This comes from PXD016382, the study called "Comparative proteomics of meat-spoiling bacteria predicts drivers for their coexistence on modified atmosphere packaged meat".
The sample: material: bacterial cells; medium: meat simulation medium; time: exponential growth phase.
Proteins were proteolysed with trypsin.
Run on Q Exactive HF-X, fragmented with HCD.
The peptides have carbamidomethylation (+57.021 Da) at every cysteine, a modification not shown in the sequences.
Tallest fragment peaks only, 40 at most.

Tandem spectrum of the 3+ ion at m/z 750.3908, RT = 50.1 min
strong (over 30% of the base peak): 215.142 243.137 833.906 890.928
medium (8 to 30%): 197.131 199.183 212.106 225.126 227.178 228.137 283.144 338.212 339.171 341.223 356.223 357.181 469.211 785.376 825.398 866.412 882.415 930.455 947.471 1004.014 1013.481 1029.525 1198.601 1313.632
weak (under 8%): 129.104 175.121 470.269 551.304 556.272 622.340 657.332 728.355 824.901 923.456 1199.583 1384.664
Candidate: EILLNPNAADGKFDEATFQR - secure, 99%
Formula: C99H153N27O33
Calculated mass: 2248.1124 Da
Matched intensity: 85%
Cleavages seen: 14 of 19
Source protein: Pitrilysin family protein (RAK27_06505, A0AAW9K1V1)
Location: 113-132
Taxon: Carnobacterium maltaromaticum
Neutral mass: 2248.151 Da
Peak assignments: y1 at 175.12 | y4 at 551.30 | y5 at 622.34 | y7 at 866.41 | y8 at 1013.48 | y10 at 1198.60 | y11 at 1313.63 | y12 at 1384.66 | y13++ at 728.36 | y14++ at 785.38 | y15++ at 833.91 | y16++ at 890.93 | y17++ at 947.47 | y18++ at 1004.01 | b2 at 243.14 | b3 at 356.22 | y15-H2O++ at 824.90 | y15-NH3++ at 825.40 | y16-NH3++ at 882.42 | b2-H2O at 225.13 | b3-H2O at 338.21 | a2 at 215.14 | int. IL-CO at 199.18 | int. NP at 212.11 | int. IL at 227.18 | int. LN at 228.14 | int. PNA at 283.14 | int. LLN at 341.22 | int. PNAAD at 469.21
Another precursor seems to contribute: ELNLVSWNGNQPK/2 at m/z 749.90, with b3 at 357.18 | b4 at 470.27 | y8 at 930.46 | y9 at 1029.53